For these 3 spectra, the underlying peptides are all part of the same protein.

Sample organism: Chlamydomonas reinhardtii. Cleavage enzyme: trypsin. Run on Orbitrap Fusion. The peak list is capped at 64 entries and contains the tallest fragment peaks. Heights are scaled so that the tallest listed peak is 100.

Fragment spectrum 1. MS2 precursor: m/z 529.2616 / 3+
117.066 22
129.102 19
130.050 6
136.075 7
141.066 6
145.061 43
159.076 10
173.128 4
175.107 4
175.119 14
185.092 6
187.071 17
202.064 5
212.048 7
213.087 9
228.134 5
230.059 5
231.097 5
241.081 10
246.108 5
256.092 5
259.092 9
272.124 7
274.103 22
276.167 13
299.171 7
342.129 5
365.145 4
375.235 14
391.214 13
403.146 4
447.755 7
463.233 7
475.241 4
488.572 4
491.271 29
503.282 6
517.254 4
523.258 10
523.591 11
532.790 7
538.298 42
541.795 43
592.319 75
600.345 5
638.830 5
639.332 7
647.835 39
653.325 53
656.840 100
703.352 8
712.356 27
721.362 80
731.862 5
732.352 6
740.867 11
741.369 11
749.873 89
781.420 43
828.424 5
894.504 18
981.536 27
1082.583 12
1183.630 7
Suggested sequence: SGEETTSLKDYVTR (99%)
Peak identities:
mz,ion
117.066,a2
136.075,Imm-Y
145.061,b2
159.076,internal-GE-CO
175.119,y1
187.071,internal-GE
213.087,internal-ET-H2O
231.097,internal-ET
241.081,internal-EE-H2O
246.108,a3
256.092,b3-H2O
259.092,internal-EE
274.103,b3
276.167,y2
375.235,y3
391.214,y6^2+
403.146,b4
447.755,y7^2+
491.271,y8^2+
523.258,precursor-H2O^3+
523.591,precursor-NH3^3+
532.790,y9-H2O^2+
538.298,y4
541.795,y9^2+
592.319,y10^2+
647.835,y11-H2O^2+
653.325,y5
656.840,y11^2+
712.356,y12-H2O^2+
721.362,y12^2+
740.867,y13-H2O^2+
741.369,y13-H2O^2+ 13C
749.873,y13^2+
781.420,y6
894.504,y7
981.536,y8
1082.583,y9
1183.630,y10

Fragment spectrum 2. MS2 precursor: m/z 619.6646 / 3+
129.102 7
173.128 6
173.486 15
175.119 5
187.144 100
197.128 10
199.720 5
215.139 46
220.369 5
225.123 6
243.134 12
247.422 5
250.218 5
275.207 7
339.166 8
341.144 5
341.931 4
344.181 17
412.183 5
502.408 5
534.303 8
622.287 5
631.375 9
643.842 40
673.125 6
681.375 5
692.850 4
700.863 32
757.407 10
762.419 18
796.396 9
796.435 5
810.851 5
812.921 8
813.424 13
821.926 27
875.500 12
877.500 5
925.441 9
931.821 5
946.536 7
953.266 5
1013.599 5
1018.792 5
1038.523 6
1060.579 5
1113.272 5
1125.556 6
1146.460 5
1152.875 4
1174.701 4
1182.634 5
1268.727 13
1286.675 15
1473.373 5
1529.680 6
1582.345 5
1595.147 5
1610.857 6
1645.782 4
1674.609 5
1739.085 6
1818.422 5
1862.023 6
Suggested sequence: TLEINPENAIMNELKK (99%)
Peak identities:
mz,ion
129.102,y1-H2O
187.144,a2
197.128,b2-H2O
215.139,b2
225.123,internal-LE-H2O
243.134,internal-LE
275.207,y2
341.144,internal-NPE
344.181,b3
412.183,internal-PENA
631.375,y5
643.842,y11^2+
700.863,y12^2+
757.407,y13^2+
762.419,y6
812.921,y14-H2O^2+
813.424,y14-H2O^2+ 13C
821.926,y14^2+
875.500,y7
946.536,y8
1060.579,y9
1286.675,y11

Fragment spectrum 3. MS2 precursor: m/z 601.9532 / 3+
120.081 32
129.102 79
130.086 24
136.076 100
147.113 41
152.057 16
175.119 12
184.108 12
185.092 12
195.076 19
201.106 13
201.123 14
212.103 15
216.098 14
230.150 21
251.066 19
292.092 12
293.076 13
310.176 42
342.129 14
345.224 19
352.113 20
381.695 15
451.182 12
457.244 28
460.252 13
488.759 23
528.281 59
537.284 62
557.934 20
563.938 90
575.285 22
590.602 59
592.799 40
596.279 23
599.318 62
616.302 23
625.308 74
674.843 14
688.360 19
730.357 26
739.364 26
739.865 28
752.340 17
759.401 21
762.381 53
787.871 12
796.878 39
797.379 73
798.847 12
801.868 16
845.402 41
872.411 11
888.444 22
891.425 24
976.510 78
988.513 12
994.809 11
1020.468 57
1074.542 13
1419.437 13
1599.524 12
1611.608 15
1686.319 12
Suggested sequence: NPDEVTKEEYAAFYK (99%)
Peak identities:
mz,ion
120.081,Imm-F
129.102,y1-H2O
130.086,y1-NH3
136.076,Imm-Y
147.113,y1
184.108,a2
195.076,b2-NH3
201.123,internal-VT
212.103,b2
230.150,internal-TK
310.176,y2
342.129,internal-PDE
381.695,y6^2+
457.244,y3
528.281,y4
563.938,y14^3+
596.279,precursor-NH3^3+
599.318,y5
616.302,y10-H2O^2+
625.308,y10^2+
674.843,y11^2+
730.357,y12-H2O^2+
739.364,y12^2+
739.865,y12^2+ 13C
762.381,y6
787.871,y13-H2O^2+
796.878,y13^2+
797.379,y13^2+ 13C
845.402,y14^2+
891.425,y7
1020.468,y8

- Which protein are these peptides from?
  Histidine kinase/HSP90-like ATPase domain-containing protein (CHLRE_09g386750v5, A8J1U1).

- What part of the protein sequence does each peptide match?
  NPDEVTKEEYAAFYK (273-287), SGEETTSLKDYVTR (443-456), TLEINPENAIMNELKK (606-621).

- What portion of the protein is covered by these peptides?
  45 out of 705 residues (6%).